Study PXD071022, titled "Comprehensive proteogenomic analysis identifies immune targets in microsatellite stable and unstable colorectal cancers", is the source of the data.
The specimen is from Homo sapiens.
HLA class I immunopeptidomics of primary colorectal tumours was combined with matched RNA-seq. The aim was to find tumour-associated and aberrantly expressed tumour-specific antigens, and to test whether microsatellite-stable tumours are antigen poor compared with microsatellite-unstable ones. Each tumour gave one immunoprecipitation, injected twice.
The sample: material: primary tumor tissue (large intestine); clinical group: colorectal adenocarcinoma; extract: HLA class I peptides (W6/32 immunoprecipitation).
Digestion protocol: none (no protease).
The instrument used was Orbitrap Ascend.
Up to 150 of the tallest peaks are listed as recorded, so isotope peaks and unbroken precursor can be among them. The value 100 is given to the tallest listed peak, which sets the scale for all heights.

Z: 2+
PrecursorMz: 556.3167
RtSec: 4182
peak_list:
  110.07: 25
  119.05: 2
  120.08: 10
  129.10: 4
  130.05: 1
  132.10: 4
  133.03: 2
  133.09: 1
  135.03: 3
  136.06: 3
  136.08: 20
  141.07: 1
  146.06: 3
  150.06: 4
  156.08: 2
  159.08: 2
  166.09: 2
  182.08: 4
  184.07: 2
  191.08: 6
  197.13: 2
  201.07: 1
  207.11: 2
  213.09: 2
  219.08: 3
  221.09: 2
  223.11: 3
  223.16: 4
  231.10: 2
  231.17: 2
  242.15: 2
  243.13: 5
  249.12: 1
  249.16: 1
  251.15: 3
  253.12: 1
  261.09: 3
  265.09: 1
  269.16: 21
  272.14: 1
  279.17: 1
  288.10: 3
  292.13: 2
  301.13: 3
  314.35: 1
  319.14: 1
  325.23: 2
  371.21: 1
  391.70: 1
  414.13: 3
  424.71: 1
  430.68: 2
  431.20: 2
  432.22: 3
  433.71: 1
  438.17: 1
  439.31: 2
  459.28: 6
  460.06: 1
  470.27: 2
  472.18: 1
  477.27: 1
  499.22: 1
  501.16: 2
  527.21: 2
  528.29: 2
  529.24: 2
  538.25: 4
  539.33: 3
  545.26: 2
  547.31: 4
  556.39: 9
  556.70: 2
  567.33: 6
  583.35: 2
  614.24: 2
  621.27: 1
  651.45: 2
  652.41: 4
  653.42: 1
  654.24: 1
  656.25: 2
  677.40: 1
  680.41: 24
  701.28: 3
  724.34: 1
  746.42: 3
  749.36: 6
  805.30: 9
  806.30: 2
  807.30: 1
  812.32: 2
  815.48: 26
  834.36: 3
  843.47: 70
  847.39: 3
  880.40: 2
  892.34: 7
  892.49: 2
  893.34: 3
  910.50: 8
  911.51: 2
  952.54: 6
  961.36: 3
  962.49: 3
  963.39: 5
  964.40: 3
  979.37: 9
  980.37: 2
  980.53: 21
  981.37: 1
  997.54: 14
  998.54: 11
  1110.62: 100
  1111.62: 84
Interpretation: RDVPVLYHI
Chance of being right: 99%
PTMs: none
Calculated monoisotopic mass: 1110.6186 Da
Mass error: +0.2 ppm
Intensity explained: 46%
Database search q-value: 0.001
From protein: Pre-mRNA-processing-splicing factor 8 (PRPF8, Q6P2Q9)
Neutral mass: 1110.619 Da
Order not shown by the fragments: R1-D2, P4-V5
Identified fragments: 132.10: y1, 269.16: y2, 432.22: y3, 272.14: b2, 371.21: b3, 567.33: b5, 680.41: b6, 843.47: b7, 980.53: b8, 251.15: y2-H2O, 539.33: a5, 652.41: a6, 815.48: a7, 952.54: a8, 547.31: prec-H2O 2+, 1111.62: prec, 110.07: imm H, 136.08: imm Y